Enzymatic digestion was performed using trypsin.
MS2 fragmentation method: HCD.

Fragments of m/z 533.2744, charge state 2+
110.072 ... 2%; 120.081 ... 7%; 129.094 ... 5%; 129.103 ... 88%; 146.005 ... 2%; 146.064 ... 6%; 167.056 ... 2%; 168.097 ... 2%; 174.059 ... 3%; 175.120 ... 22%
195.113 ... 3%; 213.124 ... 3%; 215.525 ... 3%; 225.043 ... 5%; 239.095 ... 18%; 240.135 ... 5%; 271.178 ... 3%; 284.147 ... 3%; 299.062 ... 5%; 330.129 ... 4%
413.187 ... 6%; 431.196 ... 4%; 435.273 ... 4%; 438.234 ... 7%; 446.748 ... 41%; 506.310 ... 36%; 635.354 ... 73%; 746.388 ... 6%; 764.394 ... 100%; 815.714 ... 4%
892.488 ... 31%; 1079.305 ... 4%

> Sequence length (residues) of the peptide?
8 residues in total.

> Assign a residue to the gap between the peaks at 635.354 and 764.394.
A residue mass of 129.043, that of glutamate (E), matches the observed gap of 129.040.

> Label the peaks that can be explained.
175.120 y1 +R; 435.273 y3 +FL; 506.310 y4 +A; 635.354 y5 +E; 764.394 y6 +E; 892.488 y7 +K; 446.748 y7++; 174.059 b1 +(ac)-M; 431.196 b3 +KE; 271.178 y2-NH3; 746.388 y6-H2O; 438.234 y7-NH3++; 284.147 b2-H2O; 413.187 b3-H2O; 146.064 a1; 330.129 internal-EEA; 120.081 imm(F)

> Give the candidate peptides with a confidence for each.
(ac)-MKEEAFLR (confident)

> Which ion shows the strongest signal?
That peak, m/z 764.394, is y6: the last 6 residues (EEAFLR), charge 1+.

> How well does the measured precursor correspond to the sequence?
Referenced to the computed m/z of 533.2735, the error is +1.7 ppm.

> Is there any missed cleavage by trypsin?
n = 1; after K2.